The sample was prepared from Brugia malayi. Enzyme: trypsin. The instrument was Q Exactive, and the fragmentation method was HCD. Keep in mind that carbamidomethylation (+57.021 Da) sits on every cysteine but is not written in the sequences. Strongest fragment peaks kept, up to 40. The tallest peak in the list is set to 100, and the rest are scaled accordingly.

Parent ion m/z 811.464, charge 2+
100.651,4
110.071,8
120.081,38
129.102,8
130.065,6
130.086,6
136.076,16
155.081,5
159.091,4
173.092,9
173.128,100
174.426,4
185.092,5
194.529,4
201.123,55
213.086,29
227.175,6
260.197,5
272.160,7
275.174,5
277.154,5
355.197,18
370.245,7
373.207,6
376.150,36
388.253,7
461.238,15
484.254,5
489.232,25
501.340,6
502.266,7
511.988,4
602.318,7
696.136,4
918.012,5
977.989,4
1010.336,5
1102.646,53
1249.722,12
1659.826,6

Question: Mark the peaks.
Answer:
Imm-F 120.081
y1-H2O 129.102
y1-NH3 130.086
Imm-Y 136.076
int(AT-H2O) 155.081
int(AT) 173.092
a2 173.128
int(PD-CO) 185.092
b2 201.123
int(PD) 213.086
int(LI) 227.175
y2 260.197
b3 272.160
int(YL) 277.154
b4-H2O 355.197
y3-H2O 370.245
b4 373.207
int(PDY) 376.150
y3 388.253
int(PDYL) 489.232
y4 501.340
b5-H2O 502.266
int(PDYLI) 602.318
y9 1102.646
y10 1249.722

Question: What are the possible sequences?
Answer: SIATFPDYLIIQLK
P(correct): 99%
Alternative assignments: none found

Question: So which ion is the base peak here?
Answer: m/z 173.128, ion a2, the first 2 residues (SI), charge 1+, minus CO.